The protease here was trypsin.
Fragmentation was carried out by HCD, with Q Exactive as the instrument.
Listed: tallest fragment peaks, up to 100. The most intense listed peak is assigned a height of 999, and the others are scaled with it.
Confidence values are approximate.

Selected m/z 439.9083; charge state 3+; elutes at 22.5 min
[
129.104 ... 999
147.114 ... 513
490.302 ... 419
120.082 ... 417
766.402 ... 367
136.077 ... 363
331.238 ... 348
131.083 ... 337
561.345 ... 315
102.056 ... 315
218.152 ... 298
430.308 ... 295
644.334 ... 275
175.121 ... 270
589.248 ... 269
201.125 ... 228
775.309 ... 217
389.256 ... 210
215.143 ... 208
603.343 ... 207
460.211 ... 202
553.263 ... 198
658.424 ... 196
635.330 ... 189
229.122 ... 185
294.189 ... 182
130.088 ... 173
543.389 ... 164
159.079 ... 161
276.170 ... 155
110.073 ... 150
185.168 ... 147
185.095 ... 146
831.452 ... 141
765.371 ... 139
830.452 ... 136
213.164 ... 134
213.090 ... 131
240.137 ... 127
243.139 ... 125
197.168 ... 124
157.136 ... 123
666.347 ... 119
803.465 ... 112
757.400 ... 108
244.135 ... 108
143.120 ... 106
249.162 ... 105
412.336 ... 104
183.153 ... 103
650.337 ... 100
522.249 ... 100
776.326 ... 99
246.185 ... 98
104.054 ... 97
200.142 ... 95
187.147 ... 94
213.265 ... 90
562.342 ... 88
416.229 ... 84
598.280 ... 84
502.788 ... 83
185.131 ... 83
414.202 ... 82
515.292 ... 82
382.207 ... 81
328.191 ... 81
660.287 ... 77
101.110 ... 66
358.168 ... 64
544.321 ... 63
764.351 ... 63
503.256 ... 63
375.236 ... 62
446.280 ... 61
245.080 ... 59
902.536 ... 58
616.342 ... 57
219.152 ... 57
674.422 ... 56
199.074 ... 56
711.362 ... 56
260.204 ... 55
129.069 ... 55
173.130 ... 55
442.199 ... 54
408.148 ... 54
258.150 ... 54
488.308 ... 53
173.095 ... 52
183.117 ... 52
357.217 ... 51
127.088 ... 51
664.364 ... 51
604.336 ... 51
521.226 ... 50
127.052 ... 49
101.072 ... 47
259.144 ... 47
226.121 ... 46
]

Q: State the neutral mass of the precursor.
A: Mass (neutral) 1316.703 Da, computed as (m/z − 1.00728) × 3.

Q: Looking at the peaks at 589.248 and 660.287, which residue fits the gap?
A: Measured gap 71.039 versus residue mass 71.037: a match to alanine (A).

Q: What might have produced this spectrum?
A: KDTDEADLVLAK
Conf.: high, 99%
Other possibilities: none found

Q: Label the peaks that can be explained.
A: 101.110 [a1], 102.056 [immonium E], 129.104 [y1-H2O], 130.088 [y1-NH3], 147.114 [y1], 173.095 [b3²⁺], 200.142 [y2-H2O], 201.125 [y2-NH3], 218.152 [y2], 226.121 [b2-H2O], 244.135 [b2], 328.191 [int(DLV)], 331.238 [y3], 430.308 [y4], 442.199 [b4-H2O], 460.211 [b4], 543.389 [y5], 589.248 [b5], 658.424 [y6], 660.287 [b6], 775.309 [b7]

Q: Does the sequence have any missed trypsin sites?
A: 1 altogether: after K1.

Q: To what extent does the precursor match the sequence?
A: The m/z calculates to 439.9014, so the error is +15.7 ppm.

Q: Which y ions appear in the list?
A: y1, y2, y3, y4, y5 and y6.

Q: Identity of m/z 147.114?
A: The ion observed at m/z 147.114 is y1. It represents the last residue (K), charge 1+.